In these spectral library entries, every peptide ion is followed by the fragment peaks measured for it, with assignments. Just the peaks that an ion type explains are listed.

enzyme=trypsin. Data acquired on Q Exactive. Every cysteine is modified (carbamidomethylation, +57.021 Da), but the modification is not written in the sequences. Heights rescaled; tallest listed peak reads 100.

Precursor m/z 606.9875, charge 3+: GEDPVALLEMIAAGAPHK
129.103 36 y1-H2O
130.087 10 y1-NH3
147.113 10 y1
159.076 51 a2
187.071 47 b2
268.166 39 int PVA
302.098 8 b3
312.156 13 int DPV
381.225 72 y3
383.192 11 int DPVA
487.255 7 int LLEM
494.333 10 int PVALL
509.283 28 y5
580.321 45 y6
623.379 30 int PVALLE
651.357 100 y7
682.345 8 b7
764.444 44 y8
895.481 55 y9
1024.526 36 y10
1137.604 38 y11
1321.732 19 y13
ID confidence: 99%